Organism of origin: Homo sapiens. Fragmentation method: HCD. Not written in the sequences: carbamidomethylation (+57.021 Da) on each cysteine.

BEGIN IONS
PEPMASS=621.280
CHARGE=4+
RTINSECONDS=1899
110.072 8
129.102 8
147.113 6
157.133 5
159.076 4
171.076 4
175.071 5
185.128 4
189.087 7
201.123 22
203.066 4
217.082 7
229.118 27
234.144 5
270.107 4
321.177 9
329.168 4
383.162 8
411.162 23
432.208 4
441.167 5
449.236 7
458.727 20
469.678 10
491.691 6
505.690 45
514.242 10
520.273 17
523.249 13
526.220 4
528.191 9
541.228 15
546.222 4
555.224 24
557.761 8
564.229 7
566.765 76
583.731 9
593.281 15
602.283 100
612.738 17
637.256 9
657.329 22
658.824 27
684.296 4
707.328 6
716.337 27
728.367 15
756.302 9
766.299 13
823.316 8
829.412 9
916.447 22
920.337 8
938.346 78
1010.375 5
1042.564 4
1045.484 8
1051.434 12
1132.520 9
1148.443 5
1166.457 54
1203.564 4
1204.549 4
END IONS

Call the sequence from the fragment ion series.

The precursor has m/z 621.280 and charge 4+, which gives a neutral mass of 2481.091 Da.

The y series is read from the C-terminus and starts from water plus a proton (19.018):
y1 147.113: +128.095 = K
y2 234.144: +87.031 = S
y3 321.177: +87.033 = S
y4 449.236: +128.059 = Q
y5 520.273: +71.037 = A
y6 657.329: +137.056 = H
y7 728.367: +71.038 = A
y8 829.412: +101.045 = T
y9 916.447: +87.035 = S
y10 1045.484: +129.037 = E
y11 1132.520: +87.036 = S
y12 1203.564: +71.044 = A
Interval from the last y ion to the full peptide (MH+): 1278.53 = a stretch of undetermined residues

Here is the b series, read from the N-terminus and starting from a proton (1.007):
b2 203.066: +202.059 = a gap that may be A + M, or D + S (this step gives no order)
b4 411.162: +208.096 = a gap that may be A + H (this step gives no order)
b6 637.256: +226.094 = a gap that may be E + P (this step gives no order)
b7 766.299: +129.043 = E
b8 823.316: +57.017 = G
b9 938.346: +115.030 = D
b10 1051.434: +113.088 = L/I
b11 1166.457: +115.023 = D

From b 1166.457, y 1203.564 and the neutral mass: 113.08 = L/I

From these steps alone: [202.059][208.096][226.094]EGDLDLASESTAHAQSSK. Each L may be isoleucine.

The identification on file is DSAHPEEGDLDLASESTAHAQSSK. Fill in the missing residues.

The gap of 202.059 is DS, calculated 202.059.
The gap of 208.096 is AH, calculated 208.096.
The gap of 226.094 is PE, calculated 226.095.
The peptide's calculated mass is 2481.089 Da.

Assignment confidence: 99%
Labelled peaks: Imm-H (110.072), y1-H2O (129.102), y1 (147.113), int LA-CO (157.133), int SA (159.076), int ST-H2O (171.076), a2 (175.071), int LA (185.128), int ST (189.087), int DL-CO (201.123), b2 (203.066), int SE (217.082), int DL (229.118), y2 (234.144), y3 (321.177), y6(2+) (329.168), b4 (411.162), y4-NH3 (432.208), y4 (449.236), y9(2+) (458.727), b9(2+) (469.678), y10-H2O(2+) (514.242), y5 (520.273), y10(2+) (523.249), b10(2+) (526.220), int PEEGD (528.191), y11-H2O(2+) (557.761), y11(2+) (566.765), b11(2+) (583.731), y12-H2O(2+) (593.281), y12(2+) (602.283), b6 (637.256), y6 (657.329), y13(2+) (658.824), y14-H2O(2+) (707.328), y14(2+) (716.337), y7 (728.367), b7 (766.299), b8 (823.316), y8 (829.412), y9 (916.447), b9-H2O (920.337), b9 (938.346), y10 (1045.484), b10 (1051.434), y11 (1132.520), b11-H2O (1148.443), b11 (1166.457), y12 (1203.564)